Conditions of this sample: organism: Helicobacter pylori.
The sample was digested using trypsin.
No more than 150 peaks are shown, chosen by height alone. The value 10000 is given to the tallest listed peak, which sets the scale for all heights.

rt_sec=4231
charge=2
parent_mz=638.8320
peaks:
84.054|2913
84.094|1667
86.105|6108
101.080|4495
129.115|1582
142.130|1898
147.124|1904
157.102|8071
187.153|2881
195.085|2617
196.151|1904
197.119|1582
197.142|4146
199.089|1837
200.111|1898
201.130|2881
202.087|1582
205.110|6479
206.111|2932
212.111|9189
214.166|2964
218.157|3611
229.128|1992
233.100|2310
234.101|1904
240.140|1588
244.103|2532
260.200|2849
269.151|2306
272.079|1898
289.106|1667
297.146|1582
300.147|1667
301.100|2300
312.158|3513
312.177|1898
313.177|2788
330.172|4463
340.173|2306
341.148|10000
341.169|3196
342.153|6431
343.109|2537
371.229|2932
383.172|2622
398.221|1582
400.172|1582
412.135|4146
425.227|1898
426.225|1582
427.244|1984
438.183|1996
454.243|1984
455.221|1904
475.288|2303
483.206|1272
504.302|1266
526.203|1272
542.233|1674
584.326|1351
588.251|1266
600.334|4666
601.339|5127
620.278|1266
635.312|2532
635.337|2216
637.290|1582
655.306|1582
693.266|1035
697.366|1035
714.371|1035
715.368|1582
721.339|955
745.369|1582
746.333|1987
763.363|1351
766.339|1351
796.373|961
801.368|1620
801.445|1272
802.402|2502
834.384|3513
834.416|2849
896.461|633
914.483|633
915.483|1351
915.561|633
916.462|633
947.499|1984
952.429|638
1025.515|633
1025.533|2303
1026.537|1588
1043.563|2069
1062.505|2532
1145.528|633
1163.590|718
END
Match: ITDLAQC[+57.0215]ASVAK
How sure: near certain, 99%
Molecular formula: C53H93N15O19S; Precursor mass error: +0.1 ppm; Backbone bonds with an ion: 8 of 11
Peak annotations: 201.130 [y2-NH3], 218.157 [y2], 312.158 [b3-H2O], 330.172 [b3], 425.227 [b4-H2O], 475.288 [y5], 635.312 [y6], 745.369 [y7-H2O], 746.333 [y7-NH3], 763.363 [y7], 802.402 [b7], 834.416 [y8], 947.499 [y9], 1062.505 [y10], 1145.528 [y11-H2O], 1163.590 [y11]